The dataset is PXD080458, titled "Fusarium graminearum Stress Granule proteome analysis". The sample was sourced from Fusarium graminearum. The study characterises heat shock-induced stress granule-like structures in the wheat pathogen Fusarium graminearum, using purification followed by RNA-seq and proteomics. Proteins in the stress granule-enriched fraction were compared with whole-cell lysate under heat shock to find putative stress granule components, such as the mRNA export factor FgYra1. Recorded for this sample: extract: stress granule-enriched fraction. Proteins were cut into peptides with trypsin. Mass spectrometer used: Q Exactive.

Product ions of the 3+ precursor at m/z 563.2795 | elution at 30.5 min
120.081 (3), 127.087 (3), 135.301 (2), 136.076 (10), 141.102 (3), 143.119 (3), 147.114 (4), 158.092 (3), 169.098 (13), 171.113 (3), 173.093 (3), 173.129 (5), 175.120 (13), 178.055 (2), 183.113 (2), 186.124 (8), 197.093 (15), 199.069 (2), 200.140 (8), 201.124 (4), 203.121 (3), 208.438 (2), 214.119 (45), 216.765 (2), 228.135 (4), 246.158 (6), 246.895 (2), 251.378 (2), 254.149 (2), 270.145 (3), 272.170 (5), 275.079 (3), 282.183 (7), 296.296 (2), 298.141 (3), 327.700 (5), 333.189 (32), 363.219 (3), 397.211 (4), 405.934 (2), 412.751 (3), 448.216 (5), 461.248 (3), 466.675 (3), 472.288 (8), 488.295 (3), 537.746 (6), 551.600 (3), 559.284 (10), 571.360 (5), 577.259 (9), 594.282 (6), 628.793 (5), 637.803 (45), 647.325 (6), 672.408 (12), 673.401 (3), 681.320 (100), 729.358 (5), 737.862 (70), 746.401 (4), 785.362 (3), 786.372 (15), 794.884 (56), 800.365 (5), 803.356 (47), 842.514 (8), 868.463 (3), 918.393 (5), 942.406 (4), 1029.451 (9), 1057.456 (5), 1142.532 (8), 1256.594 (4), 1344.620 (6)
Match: VNISSLRDPEEDSAR 0.99
Mods: none
Chemical formula: C68H114N22O28
Precursor mass error: -0.4 ppm
Bonds covered: 12 of 14
Precursor neutral mass: 1686.817 Da
Order not shown by the fragments: R7-D8, P9-E10
Assigned peaks:
158.092 → y1-NH3
173.129 → int. IS-CO
175.120 → y1
183.113 → int. IS-H2O
186.124 → a2
197.093 → b2-NH3
200.140 → int. NI-CO
201.124 → int. IS
214.119 → b2
228.135 → int. NI
246.158 → y2
333.189 → y3
397.211 → b4-NH3
448.216 → y4
537.746 → y9++
577.259 → y5
594.282 → y10++
628.793 → y11-H2O++
637.803 → y11++
681.320 → y12++
737.862 → y13++
786.372 → y14-NH3++
794.884 → y14++
803.356 → y7
868.463 → b8-NH3
1057.456 → y9-NH3
1256.594 → y11-H2O